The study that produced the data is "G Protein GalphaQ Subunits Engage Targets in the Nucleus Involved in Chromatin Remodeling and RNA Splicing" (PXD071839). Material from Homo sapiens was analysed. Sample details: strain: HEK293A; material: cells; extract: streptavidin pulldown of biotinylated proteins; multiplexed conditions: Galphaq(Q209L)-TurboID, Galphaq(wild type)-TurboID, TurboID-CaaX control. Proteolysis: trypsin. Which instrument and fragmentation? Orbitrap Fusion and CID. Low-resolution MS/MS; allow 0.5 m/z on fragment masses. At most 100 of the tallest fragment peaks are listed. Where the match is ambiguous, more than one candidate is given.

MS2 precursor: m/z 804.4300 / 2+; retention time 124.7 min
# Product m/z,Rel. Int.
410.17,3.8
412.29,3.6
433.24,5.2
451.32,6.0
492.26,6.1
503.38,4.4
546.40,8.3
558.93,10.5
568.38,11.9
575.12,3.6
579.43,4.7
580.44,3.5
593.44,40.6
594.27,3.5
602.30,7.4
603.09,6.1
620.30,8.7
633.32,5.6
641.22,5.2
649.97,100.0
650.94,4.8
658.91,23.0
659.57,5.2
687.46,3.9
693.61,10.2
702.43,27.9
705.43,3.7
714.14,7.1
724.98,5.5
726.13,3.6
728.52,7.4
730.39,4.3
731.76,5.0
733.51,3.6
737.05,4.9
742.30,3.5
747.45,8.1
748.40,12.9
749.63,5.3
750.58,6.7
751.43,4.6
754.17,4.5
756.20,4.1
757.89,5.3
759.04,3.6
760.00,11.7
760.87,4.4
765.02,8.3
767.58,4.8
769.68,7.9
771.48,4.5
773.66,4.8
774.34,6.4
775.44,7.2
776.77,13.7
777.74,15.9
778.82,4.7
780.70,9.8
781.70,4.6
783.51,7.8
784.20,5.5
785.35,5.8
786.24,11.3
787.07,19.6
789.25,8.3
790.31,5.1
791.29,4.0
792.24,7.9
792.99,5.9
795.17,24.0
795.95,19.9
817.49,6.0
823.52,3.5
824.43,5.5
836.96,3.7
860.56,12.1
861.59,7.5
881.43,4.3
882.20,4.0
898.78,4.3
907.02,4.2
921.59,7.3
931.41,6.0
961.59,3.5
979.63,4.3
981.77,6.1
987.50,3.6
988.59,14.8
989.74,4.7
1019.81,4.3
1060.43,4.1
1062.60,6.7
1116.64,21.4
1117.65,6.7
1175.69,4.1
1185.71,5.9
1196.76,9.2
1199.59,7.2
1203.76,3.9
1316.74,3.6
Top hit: (tmtpro)-QISNLQQSISDA
Chance of being right: 99%
Modified residues: a TMTpro tag on the N-terminus
Formula: C61[13C]7H115N17[15N]2O25
Precursor mass error: -2.0 ppm
Bonds covered: 9 of 11
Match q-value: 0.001
From protein: Keratin, type II cytoskeletal 1 (KRT1, P04264)
Protein positions: 418-429
Precursor neutral mass: 1606.845 Da
Specificity: one end was not made by the enzyme
Residues the ladder does not order: S10-A12
Annotated peaks: 492.26 y5, 620.30 y6, 748.40 y7, 1062.60 y10, 433.24 b1, 546.40 b2, 633.32 b3, 747.45 b4, 860.56 b5, 988.59 b6, 1116.64 b7, 1203.76 b8, 1316.74 b9, 602.30 y6-H2O, 1185.71 b8-H2O, 989.74 b6 isotope, 1117.65 b7 isotope